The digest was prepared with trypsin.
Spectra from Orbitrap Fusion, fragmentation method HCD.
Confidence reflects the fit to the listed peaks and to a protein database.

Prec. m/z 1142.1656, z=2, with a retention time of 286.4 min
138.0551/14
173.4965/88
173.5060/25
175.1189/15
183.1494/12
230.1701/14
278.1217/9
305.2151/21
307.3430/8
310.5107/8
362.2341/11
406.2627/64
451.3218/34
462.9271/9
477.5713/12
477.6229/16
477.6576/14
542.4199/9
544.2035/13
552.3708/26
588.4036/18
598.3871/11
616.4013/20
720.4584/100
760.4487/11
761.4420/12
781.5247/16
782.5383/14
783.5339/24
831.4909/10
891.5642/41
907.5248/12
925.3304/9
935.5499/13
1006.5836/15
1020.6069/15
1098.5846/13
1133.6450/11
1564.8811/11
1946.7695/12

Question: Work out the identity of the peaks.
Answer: y1 +K(+304.21) 451.32 | y2 +T 552.37 | y4 +PA 720.46 | y6 +SQ 935.55 | y7 +A 1006.58 | b1 +(+304.21)-T 406.26 | b3 +PI 616.40 | b5 +GS 760.45 | b6 +F 907.52 | b7 +L 1020.61 | y5-NH3 831.49 | b3-H2O 598.39 | a3 588.40 | p-NH3^2+ 1133.65 | intact tag 305.22

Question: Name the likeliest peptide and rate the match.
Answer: (+304.21)-TPIGSFLGSLASQPATK(+304.21)
Est. probability: 99%

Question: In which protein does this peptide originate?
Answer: Acetyl-CoA acetyltransferase, mitochondrial (Acat1, Q8QZT1), residues 47 to 63.

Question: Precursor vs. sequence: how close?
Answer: The m/z calculates to 1142.1638, so the error is +1.5 ppm.

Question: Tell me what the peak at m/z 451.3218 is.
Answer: Ion: y1. m/z: 451.3218. Corresponds to the last residue (K), charge 1+.

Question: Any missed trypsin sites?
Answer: None were missed.